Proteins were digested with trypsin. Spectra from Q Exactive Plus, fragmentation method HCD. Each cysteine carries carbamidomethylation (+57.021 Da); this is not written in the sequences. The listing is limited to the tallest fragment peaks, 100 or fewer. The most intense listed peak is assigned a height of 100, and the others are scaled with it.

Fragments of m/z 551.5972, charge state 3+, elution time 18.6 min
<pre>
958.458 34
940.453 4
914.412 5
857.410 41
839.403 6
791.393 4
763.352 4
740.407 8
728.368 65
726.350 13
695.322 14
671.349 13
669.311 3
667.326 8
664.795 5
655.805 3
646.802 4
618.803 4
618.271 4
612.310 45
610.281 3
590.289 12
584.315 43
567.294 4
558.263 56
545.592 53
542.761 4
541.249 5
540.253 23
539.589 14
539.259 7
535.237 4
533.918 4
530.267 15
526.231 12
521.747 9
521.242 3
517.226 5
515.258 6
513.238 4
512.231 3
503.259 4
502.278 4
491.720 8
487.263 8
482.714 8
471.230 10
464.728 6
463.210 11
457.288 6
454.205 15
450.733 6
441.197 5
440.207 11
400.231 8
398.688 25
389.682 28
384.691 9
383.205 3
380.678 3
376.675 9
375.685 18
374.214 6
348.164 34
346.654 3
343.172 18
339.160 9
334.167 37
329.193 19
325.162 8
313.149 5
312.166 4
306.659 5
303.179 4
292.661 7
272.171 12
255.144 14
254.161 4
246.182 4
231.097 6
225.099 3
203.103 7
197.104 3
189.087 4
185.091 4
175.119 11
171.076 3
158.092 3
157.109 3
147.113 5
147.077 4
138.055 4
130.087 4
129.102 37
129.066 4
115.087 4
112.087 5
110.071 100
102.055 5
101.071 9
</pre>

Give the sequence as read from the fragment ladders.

At charge 3+, a precursor m/z of 551.5972 gives a neutral mass of 1651.770 Da.

Start at 19.018 (water plus a proton) and follow the y series from the C-terminus:
y1 175.119: +156.101 = R
y2 272.171: +97.052 = P
y3 400.231: +128.060 = Q
y4 487.263: +87.032 = S
y5 584.315: +97.052 = P
y6 671.349: +87.034 = S
y7 728.368: +57.019 = G
y8 857.410: +129.042 = E
y9 958.458: +101.048 = T
End of the y ladder to MH+: 694.32 = a stretch that the mass alone does not identify

b fragments, read from the N-terminus, starting with one proton (1.007):
b? 343.172: +342.165 = perhaps R + W (order unknown)
b? 471.230: +128.058 = perhaps Q, or A + G (order unknown)
b? 558.263: +87.033 = S
b? 695.322: +137.059 = H

Sequence with mass gaps: [342.165 Da][128.058 Da]SHTEGSPSQPR.

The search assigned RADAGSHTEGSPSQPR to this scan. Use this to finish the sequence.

The gap of 342.165 is RAD, calculated 342.165.
The gap of 128.058 is AG, calculated 128.059.
Total: 1651.766 Da calculated, 1651.770 Da from the precursor.

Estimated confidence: confident, 99%
Interpreted peaks:
* 175.12 = y1
* 272.17 = y2
* 400.23 = y3
* 487.26 = y4
* 584.32 = y5
* 292.66 = y5(2+)
* 671.35 = y6
* 728.37 = y7
* 857.41 = y8
* 958.46 = y9
* 655.81 = y13(2+)
* 343.17 = b3
* 471.23 = b5
* 558.26 = b6
* 695.32 = b7
* 348.16 = b7(2+)
* 398.69 = b8(2+)
* 463.21 = b9(2+)
* 491.72 = b10(2+)
* 535.24 = b11(2+)
* 157.11 = y1-H2O
* 158.09 = y1-NH3
* 254.16 = y2-H2O
* 255.14 = y2-NH3
* 383.21 = y3-NH3
* 839.40 = y8-H2O
* 940.45 = y9-H2O
* 539.26 = y10-H2O(2+)
* 646.80 = y13-H2O(2+)
* 325.16 = b3-H2O
* 454.21 = b5-NH3
* 540.25 = b6-H2O
* 339.16 = b7-H2O(2+)
* 389.68 = b8-H2O(2+)
* 482.71 = b10-H2O(2+)
* 526.23 = b11-H2O(2+)
* 618.27 = b13-H2O(2+)
* 530.27 = a6
* 667.33 = a7
* 545.59 = precursor-H2O(3+)
* 129.07 = internal AG
* 185.09 = internal SP
* 197.10 = internal SH-CO
* 203.10 = internal TE-CO
* 225.10 = internal SH
* 231.10 = internal TE
* 313.15 = internal PSQ
* 101.07 = Q immonium
* 102.06 = E immonium
* 110.07 = H immonium
* 112.09 = R-NH3 immonium